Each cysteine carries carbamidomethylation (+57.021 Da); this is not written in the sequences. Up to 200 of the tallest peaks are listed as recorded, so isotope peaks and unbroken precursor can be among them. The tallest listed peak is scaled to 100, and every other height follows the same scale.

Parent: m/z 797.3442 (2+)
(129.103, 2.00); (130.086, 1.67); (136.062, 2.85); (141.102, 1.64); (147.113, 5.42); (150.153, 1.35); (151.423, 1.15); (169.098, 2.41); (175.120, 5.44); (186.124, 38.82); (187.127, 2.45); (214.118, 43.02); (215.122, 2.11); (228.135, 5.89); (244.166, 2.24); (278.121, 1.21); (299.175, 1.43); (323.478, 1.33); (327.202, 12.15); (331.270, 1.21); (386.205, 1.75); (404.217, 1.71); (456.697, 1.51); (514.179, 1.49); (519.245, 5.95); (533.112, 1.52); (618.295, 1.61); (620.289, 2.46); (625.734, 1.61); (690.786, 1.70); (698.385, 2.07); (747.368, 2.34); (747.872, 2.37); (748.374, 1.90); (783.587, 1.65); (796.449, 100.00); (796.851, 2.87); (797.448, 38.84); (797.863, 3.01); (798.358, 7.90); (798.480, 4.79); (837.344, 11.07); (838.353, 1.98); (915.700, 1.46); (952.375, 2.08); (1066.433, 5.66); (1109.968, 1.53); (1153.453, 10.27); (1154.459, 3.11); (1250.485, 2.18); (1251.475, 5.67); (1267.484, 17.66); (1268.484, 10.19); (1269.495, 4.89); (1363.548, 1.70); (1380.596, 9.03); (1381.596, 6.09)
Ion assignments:
147.113 y1 +K
404.217 y3 +EQ
519.245 y4 +D
620.289 y5 +T
837.344 y7 +GC
952.375 y8 +D
1066.433 y9 +N
1153.453 y10 +S
1267.484 y11 +N
1380.596 y12 +I
690.786 y12++
214.118 b2 +NV
327.202 b3 +I
129.103 y1-H2O
130.086 y1-NH3
386.205 y3-H2O
1250.485 y11-NH3
625.734 y11-NH3++
1363.548 y12-NH3
186.124 a2
228.135 internal IN
187.127 a2 isotope
215.122 b2 isotope
838.353 y7 isotope
1154.459 y10 isotope
1268.484 y11 isotope
1269.495 y11 2nd isotope
1381.596 y12 isotope
ID: NVINSNDGCTDEQK 0.99
Molecular formula: C61H100N20O28S
Theoretical neutral mass: 1592.6737 Da
Precursor error: +0.1 ppm
Matched intensity: 51%
Bond coverage: 10 of 13
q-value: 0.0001
From protein: Uncharacterized protein (GL50803_0096580, A8BN15)
Taxon: Giardia intestinalis
Order not shown by the fragments: N1-V2, G8-C9, E12-Q13

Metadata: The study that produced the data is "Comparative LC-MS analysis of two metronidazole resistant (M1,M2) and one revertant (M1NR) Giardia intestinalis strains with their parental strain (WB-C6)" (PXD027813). Source species: Giardia lamblia ATCC 50803. Conditions of this sample: material: trophozoite cells; medium: TYI-S-33; strain: WB-C6; genotype: parental, metronidazole sensitive. Digestion was done with trypsin. Mass spectrometer: Q Exactive Plus. Fragmentation method: HCD.